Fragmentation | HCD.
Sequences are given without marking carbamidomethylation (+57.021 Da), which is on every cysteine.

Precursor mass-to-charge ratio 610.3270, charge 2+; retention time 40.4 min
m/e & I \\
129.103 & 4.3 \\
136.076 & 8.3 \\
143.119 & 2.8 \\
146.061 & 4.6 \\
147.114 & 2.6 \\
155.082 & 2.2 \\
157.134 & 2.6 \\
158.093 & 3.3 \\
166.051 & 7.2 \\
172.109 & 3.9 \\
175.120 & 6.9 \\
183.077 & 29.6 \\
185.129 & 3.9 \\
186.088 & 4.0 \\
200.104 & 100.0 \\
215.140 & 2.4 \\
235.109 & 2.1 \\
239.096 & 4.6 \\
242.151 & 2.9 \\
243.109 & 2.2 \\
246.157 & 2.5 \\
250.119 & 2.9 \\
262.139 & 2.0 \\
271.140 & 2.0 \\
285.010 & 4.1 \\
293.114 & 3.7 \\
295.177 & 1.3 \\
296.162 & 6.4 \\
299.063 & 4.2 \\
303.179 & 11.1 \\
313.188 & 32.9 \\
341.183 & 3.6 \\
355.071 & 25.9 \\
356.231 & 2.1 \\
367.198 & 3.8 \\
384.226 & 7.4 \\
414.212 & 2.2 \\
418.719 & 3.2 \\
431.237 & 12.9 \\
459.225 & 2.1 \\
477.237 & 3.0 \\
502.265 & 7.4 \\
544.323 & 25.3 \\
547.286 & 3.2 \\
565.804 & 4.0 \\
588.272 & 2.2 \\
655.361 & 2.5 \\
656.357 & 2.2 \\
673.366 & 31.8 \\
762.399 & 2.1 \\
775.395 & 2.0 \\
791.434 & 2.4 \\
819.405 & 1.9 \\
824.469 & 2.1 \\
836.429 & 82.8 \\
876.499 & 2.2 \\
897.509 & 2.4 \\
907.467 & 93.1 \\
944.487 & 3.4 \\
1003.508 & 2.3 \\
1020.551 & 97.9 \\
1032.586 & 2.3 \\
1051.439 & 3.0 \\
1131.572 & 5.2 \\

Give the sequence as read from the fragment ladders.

The precursor has m/z 610.3270 and charge 2+, which gives a neutral mass of 1218.639 Da.

y series from the C-terminal end, starting value H2O + H+ (19.018):
y1 175.120: +156.102 = R
y2 246.157: +71.037 = A
y3 303.179: +57.022 = G
y4 431.237: +128.058 = Q
y5 544.323: +113.086 = L/I
y6 673.366: +129.043 = E
y7 836.429: +163.063 = Y
y8 907.467: +71.038 = A
y9 1020.551: +113.084 = L/I
Step from the last y ion to MH+: 199.10 = a gap (could be A + Q, in either order)

b fragments, read from the N-terminus, starting with one proton (1.007):
b2 200.104: +199.097 = a gap (could be A + Q, in either order)
b3 313.188: +113.084 = L/I
b4 384.226: +71.038 = A
b5 547.286: +163.060 = Y

These singly charged ions give only part of the sequence: <199.097>LAYELQGAR. L stands for leucine or isoleucine, which have the same mass.

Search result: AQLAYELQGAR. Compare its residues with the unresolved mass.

199.097 = AQ (calculated 199.096)
The whole peptide comes to 1218.636 Da, against 1218.639 measured.

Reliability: very strong, 99%
Peak annotations: b2 = 200.104, y9 = 1020.551, y8 = 907.467, y7 = 836.429, b3 = 313.188, y6 = 673.366, b2-NH3 = 183.077, y5 = 544.323, y4 = 431.237, y3 = 303.179, imm(Y) = 136.076, b4 = 384.226, y9-NH3^2+ = 502.265, y1 = 175.120, b3-NH3 = 296.162, internal QG = 186.088, y10-H2O^2+ = 565.804, internal LA = 185.129, a2 = 172.109, b4-NH3 = 367.198, internal YE = 293.114, y1-NH3 = 158.093, b5 = 547.286, y7^2+ = 418.719, internal LAYE = 477.237, internal QL = 242.151, internal LA-CO = 157.134, y6-H2O = 655.361, y2 = 246.157, y4-NH3 = 414.212, a4 = 356.231, internal AY = 235.109, y7-NH3 = 819.405, b3-H2O = 295.177